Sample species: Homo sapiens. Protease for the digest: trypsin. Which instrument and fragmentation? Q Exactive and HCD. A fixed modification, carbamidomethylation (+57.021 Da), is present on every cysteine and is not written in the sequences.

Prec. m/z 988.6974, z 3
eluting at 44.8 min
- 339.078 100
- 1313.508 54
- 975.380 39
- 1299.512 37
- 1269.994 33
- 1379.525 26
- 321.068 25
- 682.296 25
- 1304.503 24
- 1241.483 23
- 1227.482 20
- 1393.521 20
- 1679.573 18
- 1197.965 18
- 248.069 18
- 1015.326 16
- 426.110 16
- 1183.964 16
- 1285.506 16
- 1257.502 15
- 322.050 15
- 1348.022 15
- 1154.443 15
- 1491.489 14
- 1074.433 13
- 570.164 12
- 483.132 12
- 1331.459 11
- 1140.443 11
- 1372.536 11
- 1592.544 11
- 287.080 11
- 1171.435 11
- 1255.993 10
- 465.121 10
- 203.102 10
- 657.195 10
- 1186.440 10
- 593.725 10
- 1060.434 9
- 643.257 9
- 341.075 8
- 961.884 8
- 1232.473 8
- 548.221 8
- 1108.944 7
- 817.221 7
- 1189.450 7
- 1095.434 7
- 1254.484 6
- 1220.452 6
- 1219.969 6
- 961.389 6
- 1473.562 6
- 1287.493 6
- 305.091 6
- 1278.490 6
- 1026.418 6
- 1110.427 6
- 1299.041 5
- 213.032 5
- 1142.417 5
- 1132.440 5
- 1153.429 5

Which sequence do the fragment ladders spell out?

With m/z 988.6974 and charge 3+, the precursor has a neutral mass of 2963.070 Da.

y ions in order from the C-terminus, measured from water plus a proton (19.018):
y2 339.078: +320.060 = maybe C(+57.02) + C(+57.02)
y3 426.110: +87.032 = S
y4 483.132: +57.022 = G
y5 570.164: +87.032 = S
y6 657.195: +87.031 = S
y7 817.221: +160.026 = C(+57.02)
y9 1015.326: +198.105 = tentatively P + T, order unknown
y10 1171.435: +156.109 = R
y11 1331.459: +160.024 = C(+57.02)
y12 1491.489: +160.030 = C(+57.02)
y13 1592.544: +101.055 = T
y14 1679.573: +87.029 = S
End of the y ladder to MH+: 1284.50 = an unread stretch

b series, read from the N-terminus, beginning at a proton (1.007):
b2 203.102: +202.095 = tentatively A + M, or T + T, order unknown
b 682.296: +479.194 = an unread stretch
b 1026.418: +344.122 = an unread stretch
b 1186.440: +160.022 = C(+57.02)
b 1285.506: +99.066 = V
b 1372.536: +87.030 = S

Putting the steps together: [gap 202.095][gap 479.194][gap 344.122]CVSTCCR[gap 198.105]CSSGS[gap 320.060]. This is not a full sequence.

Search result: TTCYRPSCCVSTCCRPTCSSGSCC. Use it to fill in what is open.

202.095: TT, 202.095 by calculation
479.194: C(+57.02)YR, 479.195 by calculation
344.122: PSC(+57.02), 344.115 by calculation
198.105: PT, 198.100 by calculation
320.060: C(+57.02)C(+57.02), 320.061 by calculation
The whole peptide comes to 2963.068 Da, against 2963.070 measured.

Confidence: 99%
Marked peaks: 203.102 b(2), 248.069 SC internal, 287.080 GSC-H2O internal, 305.091 GSC internal, 321.068 y(2)-H2O, 339.078 y(2), 426.110 y(3), 465.121 y(4)-H2O, 483.132 y(4), 570.164 y(5), 593.725 b(9) 2+, 643.257 b(10) 2+, 657.195 y(6), 682.296 b(5), 817.221 y(7), 975.380 b(15) 2+, 1015.326 y(9), 1026.418 b(8), 1074.433 b(17) 2+, 1153.429 y(10)-H2O, 1154.443 b(18) 2+, 1171.435 y(10), 1186.440 b(9), 1189.450 b(19)-NH3 2+, 1197.965 b(19) 2+, 1232.473 b(20)-H2O 2+, 1241.483 b(20) 2+, 1269.994 b(21) 2+, 1285.506 b(10), 1304.503 b(22)-H2O 2+, 1313.508 b(22) 2+, 1331.459 y(11), 1372.536 b(11), 1393.521 b(23) 2+, 1491.489 y(12), 1592.544 y(13), 1679.573 y(14)